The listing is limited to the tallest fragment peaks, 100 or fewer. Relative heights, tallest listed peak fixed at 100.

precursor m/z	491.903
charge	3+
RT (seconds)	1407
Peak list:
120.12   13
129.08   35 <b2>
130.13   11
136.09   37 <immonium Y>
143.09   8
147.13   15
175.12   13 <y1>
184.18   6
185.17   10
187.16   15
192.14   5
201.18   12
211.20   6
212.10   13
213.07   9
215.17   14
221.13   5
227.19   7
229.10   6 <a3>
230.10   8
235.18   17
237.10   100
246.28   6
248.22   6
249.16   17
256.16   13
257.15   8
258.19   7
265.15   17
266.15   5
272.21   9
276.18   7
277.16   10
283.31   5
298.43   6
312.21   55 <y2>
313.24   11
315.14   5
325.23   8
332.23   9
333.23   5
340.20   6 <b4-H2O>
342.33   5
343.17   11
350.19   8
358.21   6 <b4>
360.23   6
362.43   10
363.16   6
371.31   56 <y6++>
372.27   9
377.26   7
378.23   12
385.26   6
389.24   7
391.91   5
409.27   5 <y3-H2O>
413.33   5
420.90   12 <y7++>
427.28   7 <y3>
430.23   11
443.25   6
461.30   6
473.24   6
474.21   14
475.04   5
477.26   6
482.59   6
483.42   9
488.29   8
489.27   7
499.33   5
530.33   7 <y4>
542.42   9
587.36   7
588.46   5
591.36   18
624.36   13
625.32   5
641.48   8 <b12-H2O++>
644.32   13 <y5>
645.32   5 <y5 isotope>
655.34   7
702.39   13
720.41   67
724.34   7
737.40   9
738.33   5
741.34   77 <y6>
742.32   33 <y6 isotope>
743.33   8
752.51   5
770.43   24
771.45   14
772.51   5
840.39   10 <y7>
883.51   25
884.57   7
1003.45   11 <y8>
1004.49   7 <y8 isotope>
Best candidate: GAQTLYVPNCDHR
Chance of being right: 99%
Mods: none; Elemental formula: C62H96N20O20S; Monoisotopic mass: 1472.6830 Da; Cleavages seen: 10 of 12; From protein: Insulin-like growth factor-binding protein 6 (IGFBP6, P24592); Location: 181-193; Taxon: Homo sapiens; Residues the ladder does not order: G1-A2, Q3-T4

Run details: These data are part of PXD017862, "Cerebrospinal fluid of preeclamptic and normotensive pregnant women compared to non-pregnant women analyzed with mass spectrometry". Derived from Homo sapiens. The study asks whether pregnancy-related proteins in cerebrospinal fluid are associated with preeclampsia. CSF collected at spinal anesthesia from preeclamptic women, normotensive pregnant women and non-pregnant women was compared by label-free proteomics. Sample conditions: material: cerebrospinal fluid. The digest was prepared with trypsin. The instrument was Orbitrap Fusion Lumos, and the fragmentation method was HCD. Fragment masses are of low resolution, good to about 0.5 m/z.